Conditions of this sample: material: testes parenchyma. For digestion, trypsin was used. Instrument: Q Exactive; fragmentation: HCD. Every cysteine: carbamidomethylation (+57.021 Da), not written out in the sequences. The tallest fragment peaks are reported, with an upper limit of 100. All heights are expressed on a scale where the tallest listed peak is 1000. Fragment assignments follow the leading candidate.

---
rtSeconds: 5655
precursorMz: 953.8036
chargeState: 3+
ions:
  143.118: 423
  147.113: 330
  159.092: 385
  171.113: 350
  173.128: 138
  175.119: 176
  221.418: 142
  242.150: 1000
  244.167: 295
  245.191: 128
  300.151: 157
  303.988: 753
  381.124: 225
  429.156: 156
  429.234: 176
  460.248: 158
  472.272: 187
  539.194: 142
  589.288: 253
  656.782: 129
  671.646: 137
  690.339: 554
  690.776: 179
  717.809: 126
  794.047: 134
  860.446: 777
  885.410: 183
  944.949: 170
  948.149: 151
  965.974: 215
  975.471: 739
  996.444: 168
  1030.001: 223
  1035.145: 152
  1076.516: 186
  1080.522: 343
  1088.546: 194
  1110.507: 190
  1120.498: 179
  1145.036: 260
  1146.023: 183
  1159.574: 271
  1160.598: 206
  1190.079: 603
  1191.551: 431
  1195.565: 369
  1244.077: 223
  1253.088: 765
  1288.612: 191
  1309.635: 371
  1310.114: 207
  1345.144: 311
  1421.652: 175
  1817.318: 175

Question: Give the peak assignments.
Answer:
ion	m/z
b3	242.150
y8	860.446
y22(2+)	1253.088
y9	975.471
y6	690.339
b22-18(2+)	1191.551
a2	143.118
y23(2+)	1309.635
y21(2+)	1195.565
b2	171.113
y19(2+)	1080.522
y24(2+)	1345.144
y11	1159.574
y20(2+)	1145.036
y5	589.288
y18(2+)	1030.001
y22-18(2+)	1244.077
y10	1088.546
y12	1288.612
b20-18(2+)	1076.516
y1	175.119
y4	460.248

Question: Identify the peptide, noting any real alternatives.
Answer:
  GLALDTETELERQDEALDGITEAVDR: confident

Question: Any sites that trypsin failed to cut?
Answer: No cut occurred after R12, so the count is 1.